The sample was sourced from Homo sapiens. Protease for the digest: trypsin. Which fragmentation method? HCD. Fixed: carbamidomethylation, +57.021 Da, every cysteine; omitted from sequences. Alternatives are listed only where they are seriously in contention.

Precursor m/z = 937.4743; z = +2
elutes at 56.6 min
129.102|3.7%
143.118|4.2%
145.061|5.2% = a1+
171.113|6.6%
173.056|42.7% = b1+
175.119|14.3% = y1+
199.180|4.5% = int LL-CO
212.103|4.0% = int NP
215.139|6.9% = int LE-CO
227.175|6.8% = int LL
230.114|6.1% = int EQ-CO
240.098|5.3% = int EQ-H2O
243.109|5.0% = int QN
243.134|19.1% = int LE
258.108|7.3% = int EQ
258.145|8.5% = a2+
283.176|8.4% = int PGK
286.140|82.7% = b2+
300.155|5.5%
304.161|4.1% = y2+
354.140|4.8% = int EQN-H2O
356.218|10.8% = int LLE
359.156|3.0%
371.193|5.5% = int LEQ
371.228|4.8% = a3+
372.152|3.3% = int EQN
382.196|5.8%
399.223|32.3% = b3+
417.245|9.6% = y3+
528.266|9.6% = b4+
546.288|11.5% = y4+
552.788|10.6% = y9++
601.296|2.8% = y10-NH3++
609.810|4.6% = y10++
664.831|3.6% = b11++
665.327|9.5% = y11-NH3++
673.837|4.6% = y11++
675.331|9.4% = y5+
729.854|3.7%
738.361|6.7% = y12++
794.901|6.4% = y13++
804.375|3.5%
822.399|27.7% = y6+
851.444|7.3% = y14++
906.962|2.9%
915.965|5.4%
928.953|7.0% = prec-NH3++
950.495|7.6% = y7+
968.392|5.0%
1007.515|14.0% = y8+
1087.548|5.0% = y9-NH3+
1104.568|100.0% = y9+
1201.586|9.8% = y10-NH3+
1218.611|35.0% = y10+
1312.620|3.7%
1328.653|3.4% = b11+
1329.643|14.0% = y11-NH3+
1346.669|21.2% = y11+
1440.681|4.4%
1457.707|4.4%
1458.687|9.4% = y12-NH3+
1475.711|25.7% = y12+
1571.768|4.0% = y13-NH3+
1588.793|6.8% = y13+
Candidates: {"[+43.0058]-ELLEQNPGKFEELER": 0.90}
Monoisotopic mass: 1872.9218 Da | Precursor mass error: +6.6 ppm | Protein match: TBC1 domain family member 10B (TBC1D10B, Q4KMP7) | Residues: 378-392 | Species: Homo sapiens | Order not fixed by the main ion series: none